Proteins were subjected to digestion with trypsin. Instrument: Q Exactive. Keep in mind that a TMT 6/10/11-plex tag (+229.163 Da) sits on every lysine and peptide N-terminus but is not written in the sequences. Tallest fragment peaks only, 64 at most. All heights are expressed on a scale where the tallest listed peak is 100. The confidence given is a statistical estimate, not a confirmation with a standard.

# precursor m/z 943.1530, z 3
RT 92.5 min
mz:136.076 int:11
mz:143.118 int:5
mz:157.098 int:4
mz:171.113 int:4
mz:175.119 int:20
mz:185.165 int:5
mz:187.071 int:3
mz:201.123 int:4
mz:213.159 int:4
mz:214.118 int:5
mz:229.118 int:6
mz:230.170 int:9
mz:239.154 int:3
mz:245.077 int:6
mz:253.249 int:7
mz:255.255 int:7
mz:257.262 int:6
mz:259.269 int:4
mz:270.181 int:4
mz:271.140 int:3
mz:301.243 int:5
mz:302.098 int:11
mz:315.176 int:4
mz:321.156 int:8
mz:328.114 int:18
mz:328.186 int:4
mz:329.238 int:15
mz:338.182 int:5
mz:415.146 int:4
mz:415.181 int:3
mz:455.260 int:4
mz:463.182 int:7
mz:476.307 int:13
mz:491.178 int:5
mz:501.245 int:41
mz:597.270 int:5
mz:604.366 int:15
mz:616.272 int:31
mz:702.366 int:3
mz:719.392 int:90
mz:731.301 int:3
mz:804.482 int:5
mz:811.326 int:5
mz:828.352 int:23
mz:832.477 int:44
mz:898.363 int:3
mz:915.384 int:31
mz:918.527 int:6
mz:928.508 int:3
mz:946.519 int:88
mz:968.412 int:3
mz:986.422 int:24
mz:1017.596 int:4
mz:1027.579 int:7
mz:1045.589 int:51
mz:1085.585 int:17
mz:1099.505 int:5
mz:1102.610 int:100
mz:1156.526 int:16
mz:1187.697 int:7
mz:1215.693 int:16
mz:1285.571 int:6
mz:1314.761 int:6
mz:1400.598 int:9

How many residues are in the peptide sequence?
23 residues in total.

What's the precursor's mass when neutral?
2826.437 Da, obtained as 3 × (m/z − 1.00728).

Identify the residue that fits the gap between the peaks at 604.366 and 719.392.
Here the gap is 115.026, a match for aspartate (D) with its residue mass of 115.027.

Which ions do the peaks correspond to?
y1 (175.119) | y2 (338.182) | y3 (501.245) | y4 (616.272) | y5 (731.301) | y6 (828.352) | y7 (915.384) | y8 (986.422) | y9 (1099.505) | y10 (1156.526) | y11 (1285.571) | y12 (1400.598) | b1 (329.238) | b2 (476.307) | b3 (604.366) | b4 (719.392) | b5 (832.477) | b6 (946.519) | b7 (1045.589) | b8 (1102.610) | b9 (1215.693) | b10 (1314.761) | y2-NH3 (321.156) | y6-NH3 (811.326) | y7-NH3 (898.363) | y8-H2O (968.412) | b4-NH3 (702.366) | b6-H2O (928.508) | b7-H2O (1027.579) | b8-NH3 (1085.585) | a1 (301.243) | a5 (804.482) | a6 (918.527) | a7 (1017.596) | a9 (1187.697) | GI-CO internal (143.118) | VG internal (157.098) | GI internal (171.113) | IV-CO internal (185.165) | EG internal (187.071) | DL-CO internal (201.123) | IV internal (213.159) | NV internal (214.118) | DL internal (229.118) | DE internal (245.077) | VGI internal (270.181) | NVG internal (271.140) | DEG internal (302.098) | PDD internal (328.114) | VLD internal (328.186) | SPDD internal (415.146) | LDEG internal (415.181) | PDDY internal (491.178) | imm. Y (136.076) | intact tag (230.170)

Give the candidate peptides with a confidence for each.
VFQDLNVGIVLDEGLASPDDYYR
Conf.: very high
Lower-ranked matches: nothing close